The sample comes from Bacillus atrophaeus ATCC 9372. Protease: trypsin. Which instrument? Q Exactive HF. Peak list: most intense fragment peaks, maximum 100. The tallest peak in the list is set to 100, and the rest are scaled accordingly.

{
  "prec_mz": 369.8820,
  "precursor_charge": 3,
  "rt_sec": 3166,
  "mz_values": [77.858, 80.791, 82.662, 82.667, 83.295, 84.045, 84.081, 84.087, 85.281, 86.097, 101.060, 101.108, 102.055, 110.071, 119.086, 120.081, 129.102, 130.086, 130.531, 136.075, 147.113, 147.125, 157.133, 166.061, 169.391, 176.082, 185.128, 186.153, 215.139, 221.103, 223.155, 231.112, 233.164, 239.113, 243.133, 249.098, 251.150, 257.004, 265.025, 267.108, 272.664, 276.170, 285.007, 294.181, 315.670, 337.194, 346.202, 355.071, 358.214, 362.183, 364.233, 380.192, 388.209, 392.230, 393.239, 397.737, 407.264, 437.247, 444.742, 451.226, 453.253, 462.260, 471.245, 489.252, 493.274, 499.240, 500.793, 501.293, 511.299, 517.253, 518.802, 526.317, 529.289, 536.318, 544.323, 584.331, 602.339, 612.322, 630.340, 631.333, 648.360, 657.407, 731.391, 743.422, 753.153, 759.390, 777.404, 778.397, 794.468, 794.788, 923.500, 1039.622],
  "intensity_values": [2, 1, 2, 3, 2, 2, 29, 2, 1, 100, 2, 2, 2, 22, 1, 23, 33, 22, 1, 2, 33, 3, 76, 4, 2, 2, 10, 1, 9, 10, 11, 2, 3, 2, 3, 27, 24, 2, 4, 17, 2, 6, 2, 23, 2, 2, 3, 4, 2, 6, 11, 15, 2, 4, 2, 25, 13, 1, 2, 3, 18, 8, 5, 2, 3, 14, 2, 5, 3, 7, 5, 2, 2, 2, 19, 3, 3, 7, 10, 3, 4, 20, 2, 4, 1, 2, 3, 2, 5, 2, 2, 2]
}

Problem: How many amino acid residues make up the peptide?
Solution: Peptide length = 9 residues.

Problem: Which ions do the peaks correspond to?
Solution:
m/z 84.045: imm. E-H2O
m/z 84.081: imm. K-NH3
m/z 86.097: imm. L/I
m/z 101.108: imm. K
m/z 102.055: imm. E
m/z 110.071: imm. H
m/z 120.081: imm. F
m/z 129.102: y1-H2O
m/z 130.086: y1-NH3
m/z 147.113: y1
m/z 157.133: a2
m/z 185.128: b2
m/z 215.139: internal-LE-CO
m/z 223.155: internal-HI-CO
m/z 239.113: internal-EH-CO
m/z 243.133: internal-LE
m/z 249.098: internal-EH-H2O
m/z 251.150: internal-HI
m/z 267.108: internal-EH
m/z 272.664: y4²⁺
m/z 276.170: y2-H2O
m/z 294.181: y2
m/z 346.202: y8³⁺
m/z 362.183: internal-LEH-H2O
m/z 364.233: internal-IHL
m/z 380.192: internal-LEH
m/z 388.209: internal-HIH
m/z 397.737: y6²⁺
m/z 407.264: y3
m/z 451.226: b4
m/z 453.253: y7-H2O²⁺
m/z 462.260: y7²⁺
m/z 493.274: internal-LEHI
m/z 501.293: internal-HIHL
m/z 511.299: internal-IHLF
m/z 517.253: internal-EHIH
m/z 518.802: y8²⁺
m/z 544.323: y4
m/z 657.407: y5
m/z 794.468: y6
m/z 923.500: y7

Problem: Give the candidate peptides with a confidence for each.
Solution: {"ALEHIHLFK": "secure"}